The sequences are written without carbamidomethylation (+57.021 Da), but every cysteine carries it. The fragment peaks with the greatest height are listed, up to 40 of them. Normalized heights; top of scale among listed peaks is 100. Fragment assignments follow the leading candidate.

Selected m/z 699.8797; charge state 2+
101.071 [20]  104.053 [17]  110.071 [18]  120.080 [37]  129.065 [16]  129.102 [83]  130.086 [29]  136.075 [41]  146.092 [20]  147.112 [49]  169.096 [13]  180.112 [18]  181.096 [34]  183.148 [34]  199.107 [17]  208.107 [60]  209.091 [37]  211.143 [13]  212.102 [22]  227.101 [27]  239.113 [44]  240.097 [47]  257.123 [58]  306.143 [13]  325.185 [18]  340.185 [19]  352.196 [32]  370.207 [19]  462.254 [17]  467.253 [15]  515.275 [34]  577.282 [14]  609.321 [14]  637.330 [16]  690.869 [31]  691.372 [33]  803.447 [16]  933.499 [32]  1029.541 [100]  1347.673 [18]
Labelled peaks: 147.112 y(1) +K; 462.254 y(4) +TVD; 577.282 y(5) +D; 803.447 y(7) +LL; 1029.541 y(9) +PE; 515.275 y(9)^2; 257.123 b(2) +QQ; 370.207 b(3) +I; 129.102 y(1)-H2O; 130.086 y(1)-NH3; 239.113 b(2)-H2O; 240.097 b(2)-NH3; 352.196 b(3)-H2O; 101.071 a(1); 690.869 precursor-H2O^2; 183.148 internal IP-CO; 199.107 internal PE-CO; 209.091 internal PE-H2O; 211.143 internal IP; 227.101 internal PE; 340.185 internal IPE; 691.372 precursor-H2O^2+i
Assignment: QQIPELLDTVDK
Certainty: tentative
Alternative assignments: QQIPELLDSVEK, speculative
The evidence is split between these peptides.
Measured neutral mass: 1397.745 Da

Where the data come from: Sample species: Sparus aurata. Conditions of this sample: material: skin mucus; treatment: hypoxia. Protein cleavage by trypsin. MS used: Q Exactive.